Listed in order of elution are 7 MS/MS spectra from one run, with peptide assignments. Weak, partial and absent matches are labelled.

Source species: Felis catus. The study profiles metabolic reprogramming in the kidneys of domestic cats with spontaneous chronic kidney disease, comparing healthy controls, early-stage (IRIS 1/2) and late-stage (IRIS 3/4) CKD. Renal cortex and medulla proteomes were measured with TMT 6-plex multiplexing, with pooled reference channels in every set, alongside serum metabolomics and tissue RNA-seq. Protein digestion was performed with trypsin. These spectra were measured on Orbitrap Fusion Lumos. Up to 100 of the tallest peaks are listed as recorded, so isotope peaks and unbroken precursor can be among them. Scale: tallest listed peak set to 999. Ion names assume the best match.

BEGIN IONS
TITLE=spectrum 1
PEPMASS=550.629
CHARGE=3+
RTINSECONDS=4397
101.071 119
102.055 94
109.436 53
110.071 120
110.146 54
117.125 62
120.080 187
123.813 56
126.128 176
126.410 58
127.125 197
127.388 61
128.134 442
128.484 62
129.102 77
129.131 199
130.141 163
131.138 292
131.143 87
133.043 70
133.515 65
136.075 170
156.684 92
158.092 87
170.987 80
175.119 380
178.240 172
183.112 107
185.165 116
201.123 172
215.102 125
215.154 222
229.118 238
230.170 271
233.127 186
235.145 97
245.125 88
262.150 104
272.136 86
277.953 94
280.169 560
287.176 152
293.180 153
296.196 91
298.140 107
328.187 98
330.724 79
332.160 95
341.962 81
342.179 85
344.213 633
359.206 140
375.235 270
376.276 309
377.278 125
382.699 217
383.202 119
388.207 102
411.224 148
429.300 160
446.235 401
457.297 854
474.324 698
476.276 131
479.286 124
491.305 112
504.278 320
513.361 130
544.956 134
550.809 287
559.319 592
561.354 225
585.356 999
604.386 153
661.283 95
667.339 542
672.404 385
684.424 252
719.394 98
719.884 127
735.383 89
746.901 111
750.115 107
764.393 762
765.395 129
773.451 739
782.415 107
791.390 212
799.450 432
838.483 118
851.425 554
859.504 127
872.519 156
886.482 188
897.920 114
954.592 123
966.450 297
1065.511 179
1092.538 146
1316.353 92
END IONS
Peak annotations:
175.119 y1 +R
262.150 y2 +S
375.235 y3 +I
504.278 y4 +E
667.339 y5 +Y
764.393 y6 +P
382.699 y6++
851.425 y7 +S
966.450 y8 +D
1065.511 y9 +V
344.213 b1 +(tmt)-N
457.297 b2 +I
585.356 b3 +Q
684.424 b4 +V
799.450 b5 +D
886.482 b6 +S
158.092 y1-NH3
245.125 y2-NH3
429.300 a2
544.956 precursor-NH3+++
183.112 internal-IS-H2O
201.123 internal-IS
215.102 internal-VD
101.071 Q immonium
102.055 E immonium
136.075 Y immonium
230.170 whole tag
126.128 reporter ion
127.125 reporter ion
128.134 reporter ion
129.131 reporter ion
130.141 reporter ion
131.138 reporter ion
131.143 reporter ion
383.202 y6++ isotope
765.395 y6 isotope
Top hit: (tmt)-NIQVDSPYEISR
Probability correct: 99%

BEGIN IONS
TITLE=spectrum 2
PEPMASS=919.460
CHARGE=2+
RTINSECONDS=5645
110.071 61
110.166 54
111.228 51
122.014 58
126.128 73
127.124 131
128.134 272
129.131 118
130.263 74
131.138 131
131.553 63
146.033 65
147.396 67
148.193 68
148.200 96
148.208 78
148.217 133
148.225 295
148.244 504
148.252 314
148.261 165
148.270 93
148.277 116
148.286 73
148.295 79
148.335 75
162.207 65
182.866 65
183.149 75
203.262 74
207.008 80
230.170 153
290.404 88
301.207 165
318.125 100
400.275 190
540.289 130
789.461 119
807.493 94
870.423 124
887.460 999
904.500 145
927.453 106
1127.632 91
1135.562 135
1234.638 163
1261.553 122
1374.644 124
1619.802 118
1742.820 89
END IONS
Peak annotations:
301.207 b1 +(tmt)-A
400.275 b2 +V
789.461 b5 +IFE
904.500 b6 +D
1135.562 b8 +C(cam)A
1234.638 b9 +V
540.289 y5-CH4SO
870.423 y8-CH4SO
1261.553 y11-CH4SO
1374.644 y12-CH4SO
887.460 precursor-CH4SO++
230.170 whole tag
126.128 reporter ion
127.124 reporter ion
128.134 reporter ion
129.131 reporter ion
131.138 reporter ion
Top hit: (tmt)-AVIFEDC(cam)AVPM(ox)ANR
Probability correct: 90%

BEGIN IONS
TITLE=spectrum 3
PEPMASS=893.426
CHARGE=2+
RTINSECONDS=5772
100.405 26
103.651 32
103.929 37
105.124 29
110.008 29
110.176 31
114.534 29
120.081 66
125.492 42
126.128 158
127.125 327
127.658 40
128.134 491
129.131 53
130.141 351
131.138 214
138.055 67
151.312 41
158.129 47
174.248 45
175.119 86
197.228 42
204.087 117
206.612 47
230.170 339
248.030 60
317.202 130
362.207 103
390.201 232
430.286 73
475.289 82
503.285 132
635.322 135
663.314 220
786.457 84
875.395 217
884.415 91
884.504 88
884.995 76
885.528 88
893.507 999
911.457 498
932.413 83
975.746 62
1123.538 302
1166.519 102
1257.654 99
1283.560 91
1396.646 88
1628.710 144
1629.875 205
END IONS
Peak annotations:
175.119 y1 +R
911.457 y9
1123.538 y11 +PD
1283.560 y12 +C(cam)
1396.646 y13 +L
390.201 b1 +(tmt)-C(cam)
503.285 b2 +L
663.314 b3 +C(cam)
875.395 b5 +PD
932.413 b6 +G
1166.519 b8 +FS
362.207 a1
475.289 a2
635.322 a3
884.415 precursor-H2O++
120.081 F immonium
230.170 whole tag
126.128 reporter ion
127.125 reporter ion
128.134 reporter ion
129.131 reporter ion
130.141 reporter ion
131.138 reporter ion
Top hit: (tmt)-C(cam)LC(cam)PDGFSLSSTGR
Probability correct: 99%

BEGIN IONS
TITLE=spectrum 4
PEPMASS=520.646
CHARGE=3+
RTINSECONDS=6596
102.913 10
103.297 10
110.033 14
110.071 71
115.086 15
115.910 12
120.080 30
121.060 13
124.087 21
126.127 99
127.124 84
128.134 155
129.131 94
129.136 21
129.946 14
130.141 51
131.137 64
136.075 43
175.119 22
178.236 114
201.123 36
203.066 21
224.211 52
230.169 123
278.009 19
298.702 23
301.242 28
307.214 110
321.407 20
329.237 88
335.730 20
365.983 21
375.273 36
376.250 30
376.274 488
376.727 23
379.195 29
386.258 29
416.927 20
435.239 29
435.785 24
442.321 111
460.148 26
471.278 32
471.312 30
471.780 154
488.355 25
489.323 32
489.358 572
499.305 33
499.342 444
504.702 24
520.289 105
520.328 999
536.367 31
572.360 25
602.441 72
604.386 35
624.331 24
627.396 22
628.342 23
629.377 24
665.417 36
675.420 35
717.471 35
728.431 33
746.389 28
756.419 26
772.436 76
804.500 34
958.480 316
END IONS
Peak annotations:
376.274 y1 +K(tmt)
489.358 y2 +L
602.441 y3 +I
717.471 y4 +D
804.500 y5 +S
329.237 b1 +(tmt)-V
442.321 b2 +L
499.342 b3 +G
756.419 b5 +PC(cam)
958.480 b7 +SD
301.242 a1
728.431 a5
203.066 internal-SD
460.148 internal-PC(cam)SD
230.169 whole tag
126.127 reporter ion
127.124 reporter ion
128.134 reporter ion
129.131 reporter ion
129.136 reporter ion
130.141 reporter ion
131.137 reporter ion
Top hit: (tmt)-VLGPC(cam)SDILK(tmt)
Probability correct: 99%

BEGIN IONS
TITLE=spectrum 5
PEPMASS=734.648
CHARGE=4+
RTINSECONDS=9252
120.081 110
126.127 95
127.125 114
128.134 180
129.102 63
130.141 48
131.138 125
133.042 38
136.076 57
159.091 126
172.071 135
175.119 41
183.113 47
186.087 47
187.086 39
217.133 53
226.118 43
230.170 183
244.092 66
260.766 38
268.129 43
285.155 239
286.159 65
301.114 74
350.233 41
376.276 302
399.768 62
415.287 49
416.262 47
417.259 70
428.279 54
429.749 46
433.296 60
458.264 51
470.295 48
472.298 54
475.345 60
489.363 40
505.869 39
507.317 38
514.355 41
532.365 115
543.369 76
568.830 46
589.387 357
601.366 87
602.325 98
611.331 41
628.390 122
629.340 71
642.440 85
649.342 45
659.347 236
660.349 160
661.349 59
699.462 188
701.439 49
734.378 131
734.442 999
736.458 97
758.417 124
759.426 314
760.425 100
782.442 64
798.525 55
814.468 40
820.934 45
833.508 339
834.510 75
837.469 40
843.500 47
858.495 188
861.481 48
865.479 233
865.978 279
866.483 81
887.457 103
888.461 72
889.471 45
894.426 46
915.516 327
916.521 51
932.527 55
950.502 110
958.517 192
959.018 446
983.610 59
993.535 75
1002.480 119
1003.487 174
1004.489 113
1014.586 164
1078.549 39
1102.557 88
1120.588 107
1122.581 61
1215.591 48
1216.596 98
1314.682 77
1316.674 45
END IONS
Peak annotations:
376.276 y1 +K(tmt)
475.345 y2 +V
532.365 y3 +G
589.387 y4 +G
736.458 y5 +F
833.508 y6 +P
417.259 y6++
993.535 y7 +C(cam)
1122.581 y8 +E
611.331 y9++ +V
472.298 b2 +(tmt)-LE
628.390 b4 +VG
759.426 b5 +M
858.495 b6 +V
915.516 b7 +G
1014.586 b8 +V
1314.682 b11 +NEG
514.355 y3-H2O
602.325 y9-H2O++
543.369 a3
301.114 internal-NEG
120.081 F immonium
133.042 C(cam) immonium
230.170 whole tag
126.127 reporter ion
127.125 reporter ion
128.134 reporter ion
130.141 reporter ion
131.138 reporter ion
760.425 b5 isotope
834.510 y6 isotope
916.521 b7 isotope
Top hit: (tmt)-LEVGMVGVNEGLISSVEC(cam)PFGGVK(tmt)
Probability correct: 99%

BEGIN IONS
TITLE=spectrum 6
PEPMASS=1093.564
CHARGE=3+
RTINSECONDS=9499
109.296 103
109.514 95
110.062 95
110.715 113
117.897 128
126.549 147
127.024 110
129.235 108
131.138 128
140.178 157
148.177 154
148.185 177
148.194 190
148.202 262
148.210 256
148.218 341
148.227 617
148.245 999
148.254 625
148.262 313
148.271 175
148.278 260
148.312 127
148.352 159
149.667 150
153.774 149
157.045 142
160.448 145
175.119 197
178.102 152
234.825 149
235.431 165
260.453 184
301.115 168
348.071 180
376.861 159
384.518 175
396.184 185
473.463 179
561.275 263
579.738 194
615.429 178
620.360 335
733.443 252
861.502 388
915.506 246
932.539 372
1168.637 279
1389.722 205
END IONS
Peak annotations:
175.119 y1 +R
561.275 y5
915.506 y8 +QLL
620.360 b4
733.443 b5 +I
861.502 b6 +Q
932.539 b7 +A
1389.722 b12
1168.637 y11-CH4SO
301.115 internal-NDA
131.138 reporter ion
Top hit: (tmt)-YVAGIQAQGGTNINDAMLM(ox)AVQLLSNANR
Probability correct: 60%
Also possible: (tmt)-YVAGIQAQGGTNINDAM(ox)LMAVQLLSNANR - 30%

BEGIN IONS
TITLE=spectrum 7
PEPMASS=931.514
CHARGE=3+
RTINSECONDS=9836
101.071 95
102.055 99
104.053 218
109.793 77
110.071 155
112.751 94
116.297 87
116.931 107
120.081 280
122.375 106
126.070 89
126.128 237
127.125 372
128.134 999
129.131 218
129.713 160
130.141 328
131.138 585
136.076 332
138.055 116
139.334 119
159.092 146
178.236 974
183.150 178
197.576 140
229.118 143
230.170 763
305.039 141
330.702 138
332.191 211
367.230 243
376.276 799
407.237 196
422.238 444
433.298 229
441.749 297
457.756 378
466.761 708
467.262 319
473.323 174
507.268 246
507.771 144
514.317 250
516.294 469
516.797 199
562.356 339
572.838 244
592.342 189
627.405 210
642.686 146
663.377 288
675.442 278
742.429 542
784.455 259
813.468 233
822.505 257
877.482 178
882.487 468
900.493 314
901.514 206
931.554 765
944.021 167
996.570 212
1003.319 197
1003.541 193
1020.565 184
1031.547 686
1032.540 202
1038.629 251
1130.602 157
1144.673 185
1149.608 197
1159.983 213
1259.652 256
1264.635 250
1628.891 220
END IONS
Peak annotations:
1020.565 y8
1149.608 y9 +E
1264.635 y10 +D
367.230 b1 +(tmt)-H
592.342 b3 +PQ
663.377 b4 +A
332.191 b4++
466.761 b7++ +PTA
516.294 b8++ +V
1144.673 b9 +L
572.838 b9++
1003.541 y8-NH3
422.238 b6-H2O++
457.756 b7-H2O++
813.468 b14-H2O++
101.071 Q immonium
102.055 E immonium
110.071 H immonium
120.081 F immonium
159.092 W immonium
230.170 whole tag
126.128 reporter ion
127.125 reporter ion
128.134 reporter ion
129.131 reporter ion
130.141 reporter ion
131.138 reporter ion
467.262 b7++ isotope
516.797 b8++ isotope
Top hit: (tmt)-HPQAPTAVLLSALDETAWLFNLR
Probability correct: 90%